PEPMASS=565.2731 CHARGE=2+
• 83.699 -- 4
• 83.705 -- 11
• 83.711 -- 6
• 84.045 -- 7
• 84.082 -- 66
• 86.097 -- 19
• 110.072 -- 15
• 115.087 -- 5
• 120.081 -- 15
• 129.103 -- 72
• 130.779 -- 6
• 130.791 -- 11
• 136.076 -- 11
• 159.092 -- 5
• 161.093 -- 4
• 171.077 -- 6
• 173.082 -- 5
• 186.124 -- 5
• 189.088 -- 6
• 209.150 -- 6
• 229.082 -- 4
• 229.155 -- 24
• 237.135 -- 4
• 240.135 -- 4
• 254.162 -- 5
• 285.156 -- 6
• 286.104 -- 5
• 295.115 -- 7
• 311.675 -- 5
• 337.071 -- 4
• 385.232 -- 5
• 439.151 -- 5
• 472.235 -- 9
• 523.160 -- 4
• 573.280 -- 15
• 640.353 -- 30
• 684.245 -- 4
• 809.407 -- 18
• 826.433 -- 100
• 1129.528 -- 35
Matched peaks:
y4	573.280
y6	826.433
b2	189.088
y6-NH3	809.407
b2-H2O	171.077
b3-H2O	286.104
a2	161.093
imm W	159.092
Peptide: STDPRPRDW [probable]
Mods: none
Chemical formula: C48H72N16O16
Error: +0.4 ppm
Matched intensity: 27%
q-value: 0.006
Taxon: Homo sapiens
Observed mass: 1128.532 Da
Order taken from the database: S1-T2, P4-R5, P6-W9

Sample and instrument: The sample was taken from Homo sapiens. Sample details: material: leukemic blasts; clinical group: acute myeloid leukemia; extract: MHC class I peptides. Protease: none. Instrument | Q Exactive HF.